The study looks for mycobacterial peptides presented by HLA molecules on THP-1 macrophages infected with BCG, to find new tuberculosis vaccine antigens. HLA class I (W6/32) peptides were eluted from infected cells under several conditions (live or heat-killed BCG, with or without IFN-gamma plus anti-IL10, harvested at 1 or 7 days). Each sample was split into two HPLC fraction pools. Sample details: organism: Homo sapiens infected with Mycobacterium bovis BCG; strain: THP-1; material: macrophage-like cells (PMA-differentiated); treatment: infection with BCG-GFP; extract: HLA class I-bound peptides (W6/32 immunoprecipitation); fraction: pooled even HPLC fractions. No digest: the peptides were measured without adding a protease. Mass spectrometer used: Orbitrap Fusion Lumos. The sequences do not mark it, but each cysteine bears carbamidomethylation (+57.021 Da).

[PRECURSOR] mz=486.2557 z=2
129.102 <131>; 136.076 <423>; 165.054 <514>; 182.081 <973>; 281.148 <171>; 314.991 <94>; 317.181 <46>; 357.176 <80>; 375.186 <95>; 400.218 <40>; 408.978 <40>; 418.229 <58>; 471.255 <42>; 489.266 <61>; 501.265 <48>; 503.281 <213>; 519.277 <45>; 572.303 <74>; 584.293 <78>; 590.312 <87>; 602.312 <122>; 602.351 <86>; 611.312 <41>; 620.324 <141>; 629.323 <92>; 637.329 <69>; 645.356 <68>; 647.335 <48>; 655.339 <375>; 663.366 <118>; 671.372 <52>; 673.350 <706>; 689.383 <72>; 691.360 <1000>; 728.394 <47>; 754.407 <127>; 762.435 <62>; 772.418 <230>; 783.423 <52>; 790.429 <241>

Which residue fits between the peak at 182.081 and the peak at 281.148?
The difference is 99.067, which corresponds to valine (V), residue mass 99.068.

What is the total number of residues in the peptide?
9 residues long.

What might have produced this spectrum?
TSKTTTAVY
P(correct): 0.99
Other candidates: -

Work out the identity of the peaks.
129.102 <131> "?"; 136.076 <423> "imm(Y)"; 165.054 <514> "?"; 182.081 <973> "y1"; 281.148 <171> "y2"; 314.991 <94> "?"; 317.181 <46> "b3"; 357.176 <80> "?"; 375.186 <95> "internal TTTA"; 400.218 <40> "b4-H2O"; 408.978 <40> "?"; 418.229 <58> "b4"; 471.255 <42> "?"; 489.266 <61> "?"; 501.265 <48> "b5-H2O"; 503.281 <213> "?"; 519.277 <45> "b5"; 572.303 <74> "?"; 584.293 <78> "?"; 590.312 <87> "?"; 602.312 <122> "b6-H2O"; 602.351 <86> "?"; 611.312 <41> "?"; 620.324 <141> "b6"; 629.323 <92> "?"; 637.329 <69> "?"; 645.356 <68> "?"; 647.335 <48> "?"; 655.339 <375> "?"; 663.366 <118> "a7"; 671.372 <52> "?"; 673.350 <706> "b7-H2O"; 689.383 <72> "?"; 691.360 <1000> "b7"; 728.394 <47> "?"; 754.407 <127> "?"; 762.435 <62> "a8"; 772.418 <230> "b8-H2O"; 783.423 <52> "y7"; 790.429 <241> "b8"

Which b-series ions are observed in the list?
b3, b4, b5, b6, b7 and b8.

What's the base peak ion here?
m/z 691.360 is assigned as b7, that is, the first 7 residues (TSKTTTA), charge 1+.